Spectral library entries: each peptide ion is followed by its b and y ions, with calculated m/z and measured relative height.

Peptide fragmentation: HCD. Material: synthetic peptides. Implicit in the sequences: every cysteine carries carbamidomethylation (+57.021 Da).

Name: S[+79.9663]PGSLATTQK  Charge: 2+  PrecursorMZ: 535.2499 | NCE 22
	147.113; 130 [y1]
	265.058; 170 [b2]
	275.171; 50 [y2]
	322.080; 60 [b3]
	374.714; 40 [y7 2+]
	376.219; 100 [y3]
	409.112; 120 [b4]
	451.751; 360 [y9 2+]
	477.267; 999 [y4]
	548.304; 480 [y5]
	593.233; 40 [b6]
	661.388; 340 [y6]
	748.420; 949 [y7]
	805.441; 320 [y8]
	902.494; 60 [y9]
	923.387; 30 [b9]

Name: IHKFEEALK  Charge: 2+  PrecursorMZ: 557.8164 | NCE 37
	147.113; 689 [y1]
	251.150; 929 [b2]
	260.197; 230 [y2]
	428.222; 60 [b7 2+]
	460.277; 260 [y4]
	501.274; 729 [y8 2+]
	589.319; 70 [y5]
	736.388; 699 [y6]
	855.436; 210 [b7]
	864.483; 999 [y7]

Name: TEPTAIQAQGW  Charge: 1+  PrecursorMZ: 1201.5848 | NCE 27
	205.097; 50 [y1]
	231.098; 50 [b2]
	262.119; 50 [y2]
	390.177; 210 [y3]
	429.198; 40 [b4]
	461.214; 100 [y4]
	500.235; 440 [b5]
	589.273; 579 [y5]
	613.319; 609 [b6]
	702.357; 190 [y6]
	741.378; 460 [b7]
	773.394; 60 [y7]
	812.415; 579 [b8]
	874.442; 20 [y8]
	940.473; 370 [b9]
	971.495; 999 [y9]
	997.495; 240 [b10]
	1100.537; 20 [y10]

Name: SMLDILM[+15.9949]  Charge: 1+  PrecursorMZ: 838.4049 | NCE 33
	166.053; 430 [y1]
	219.080; 509 [b2]
	279.137; 719 [y2]
	332.164; 160 [b3]
	392.221; 60 [y3]
	447.191; 999 [b4]
	560.275; 260 [b5]
	673.359; 70 [b6]

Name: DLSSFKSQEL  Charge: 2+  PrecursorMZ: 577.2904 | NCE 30
	132.102; 333 [y1]
	229.118; 999 [b2]
	261.145; 67 [y2]
	316.150; 200 [b3]
	476.235; 33 [y4]
	604.330; 266 [y5]
	751.398; 300 [y6]
	765.378; 33 [b7]
	838.430; 400 [y7]
	893.436; 100 [b8]
	925.463; 966 [y8]
	1022.479; 166 [b9]

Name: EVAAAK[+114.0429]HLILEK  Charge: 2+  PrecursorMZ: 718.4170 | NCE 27
	147.113; 430 [y1]
	229.118; 300 [b2]
	276.155; 370 [y2]
	300.155; 230 [b3]
	371.193; 150 [b4]
	389.239; 639 [y3]
	502.324; 120 [y4]
	533.324; 120 [y8 2+]
	568.843; 579 [y9 2+]
	604.362; 999 [y10 2+]
	645.364; 140 [b11 2+]
	653.896; 210 [y11 2+]
	684.367; 110 [b6]
	752.466; 330 [y6]
	934.510; 120 [b8]
	994.604; 300 [y7]
	1047.595; 350 [b9]
	1065.641; 400 [y8]
	1136.679; 330 [y9]
	1160.679; 300 [b10]
	1207.716; 460 [y10]
	1289.721; 180 [b11]

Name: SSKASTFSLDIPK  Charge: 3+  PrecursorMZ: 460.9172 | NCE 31
	147.113; 90 [y1]
	175.071; 30 [b2]
	244.166; 999 [y2]
	281.645; 20 [b6 2+]
	293.184; 210 [y5 2+]
	303.166; 30 [b3]
	336.700; 20 [y6 2+]
	357.250; 120 [y3]
	374.203; 70 [b4]
	410.234; 20 [y7 2+]
	455.237; 20 [b9 2+]
	460.758; 40 [y8 2+]
	461.235; 100 [b5]
	472.277; 330 [y4]
	562.283; 240 [b6]
	585.361; 240 [y5]
	672.393; 490 [y6]
	709.352; 50 [b7]
	796.384; 40 [b8]
	819.461; 60 [y7]
	1024.495; 30 [b10]